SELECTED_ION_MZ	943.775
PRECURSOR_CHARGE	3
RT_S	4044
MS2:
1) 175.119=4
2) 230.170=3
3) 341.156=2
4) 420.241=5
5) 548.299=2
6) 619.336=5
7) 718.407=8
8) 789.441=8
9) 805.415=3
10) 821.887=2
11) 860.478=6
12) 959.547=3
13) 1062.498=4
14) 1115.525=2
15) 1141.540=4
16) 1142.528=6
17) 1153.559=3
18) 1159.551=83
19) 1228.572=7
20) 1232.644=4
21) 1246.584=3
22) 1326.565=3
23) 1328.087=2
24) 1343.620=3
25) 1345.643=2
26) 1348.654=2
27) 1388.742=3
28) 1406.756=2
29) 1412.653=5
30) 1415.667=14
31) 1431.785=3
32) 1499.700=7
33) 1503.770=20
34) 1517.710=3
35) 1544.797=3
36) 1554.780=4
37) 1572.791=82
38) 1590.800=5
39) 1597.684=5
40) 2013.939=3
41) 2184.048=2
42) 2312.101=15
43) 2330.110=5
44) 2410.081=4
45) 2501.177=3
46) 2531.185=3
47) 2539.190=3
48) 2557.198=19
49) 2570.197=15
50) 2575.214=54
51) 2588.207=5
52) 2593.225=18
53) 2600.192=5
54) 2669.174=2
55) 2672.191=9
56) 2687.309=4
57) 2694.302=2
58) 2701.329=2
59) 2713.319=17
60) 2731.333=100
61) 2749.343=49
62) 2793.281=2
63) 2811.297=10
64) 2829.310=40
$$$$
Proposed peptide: (tmtpro)-DGAAVAAVSADRDS(ph)PPC(cam)SGLNATSR
Posterior probability: 99%
Calculated monoisotopic mass: 2828.3085 Da
Intensity explained: 45%
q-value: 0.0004
Observed mass: 2828.303 Da
Ion assignments: y1 (175.119), y8 (805.415), y10 (1062.498), y11 (1159.551), y14 (1597.684), y24 (2410.081), b1 (420.241), b3 (548.299), b4 (619.336), b5 (718.407), b6 (789.441), b7 (860.478), b8 (959.547), b11 (1232.644), b12 (1388.742), b13 (1503.770), y11-NH3 (1142.528), y12-H3PO4 (1228.572), y14-H3PO4 (1499.700), y24-H3PO4 (2312.101), b14-H3PO4 (1572.791), b20-H3PO4 (2184.048), prec (2829.310)

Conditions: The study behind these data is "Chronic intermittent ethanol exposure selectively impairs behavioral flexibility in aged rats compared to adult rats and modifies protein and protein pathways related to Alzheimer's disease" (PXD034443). Organism of origin: Rattus norvegicus. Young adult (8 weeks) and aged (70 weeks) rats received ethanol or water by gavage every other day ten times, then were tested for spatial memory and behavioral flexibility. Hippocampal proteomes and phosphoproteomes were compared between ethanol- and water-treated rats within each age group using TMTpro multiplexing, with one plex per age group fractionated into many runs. The sample: material: hippocampus; time: aged (70 weeks old at start); extract: phosphopeptide enrichment; tmt mix: ethanol gavage and water gavage rats; fraction: 4. The protease here was trypsin. Instrument used: Q Exactive HF.